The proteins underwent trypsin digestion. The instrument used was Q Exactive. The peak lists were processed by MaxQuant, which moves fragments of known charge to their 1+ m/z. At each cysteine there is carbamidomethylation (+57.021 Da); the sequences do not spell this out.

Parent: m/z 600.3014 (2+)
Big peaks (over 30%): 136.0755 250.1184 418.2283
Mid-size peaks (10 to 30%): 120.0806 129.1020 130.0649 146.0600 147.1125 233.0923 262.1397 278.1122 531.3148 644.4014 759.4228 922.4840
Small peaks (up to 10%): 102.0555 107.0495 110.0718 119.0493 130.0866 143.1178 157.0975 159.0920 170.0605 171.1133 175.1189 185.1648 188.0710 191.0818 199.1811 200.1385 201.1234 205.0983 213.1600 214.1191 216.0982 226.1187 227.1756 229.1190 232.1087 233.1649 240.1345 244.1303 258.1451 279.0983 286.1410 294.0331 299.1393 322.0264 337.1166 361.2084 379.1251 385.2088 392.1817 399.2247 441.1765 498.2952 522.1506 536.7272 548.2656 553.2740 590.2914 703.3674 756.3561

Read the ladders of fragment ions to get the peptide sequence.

For the precursor at m/z 600.3014 in charge state 2+, the neutral mass is 1198.588 Da.

The y series is read from the C-terminus and starts from water plus a proton (19.018):
y1 147.1125: +128.0947 = K
y2 262.1397: +115.0272 = D
y3 361.2084: +99.0687 = V
y4 418.2283: +57.0199 = G
y5 531.3148: +113.0865 = L/I
y6 644.4014: +113.0866 = L/I
y7 759.4228: +115.0214 = D
y8 922.4840: +163.0612 = Y
Mass difference, last y ion to MH+: 277.11 = a mass that would fit N + Y

Beginning at a proton (1.007), read the b ions from the N-terminus:
b2 278.1122: +277.1049 = a mass that would fit N + Y
b3 441.1765: +163.0643 = Y

Sequence with mass gaps: [277.1049 Da]YDLLGVDK. Read L as L or I.

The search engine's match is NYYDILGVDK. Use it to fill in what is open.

277.1049: NY, 277.106 by calculation
Peptide mass: 1198.587 Da (calculated).

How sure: 0.99
Annotated peaks:
- 129.1020: y1-H2O
- 130.0866: y1-NH3
- 136.0755: immonium Y
- 143.1178: LG-CO internal
- 147.1125: y1
- 157.0975: GV internal
- 171.1133: LG internal
- 199.1811: IL-CO internal
- 201.1234: DI-CO internal
- 227.1756: IL internal
- 229.1190: DI internal
- 244.1303: y2-H2O
- 250.1184: a2
- 262.1397: y2
- 278.1122: b2
- 279.0983: YD internal
- 361.2084: y3
- 385.2088: LGVD internal
- 392.1817: YDI internal
- 399.2247: DILG internal
- 418.2283: y4
- 441.1765: b3
- 531.3148: y5
- 644.4014: y6
- 759.4228: y7
- 922.4840: y8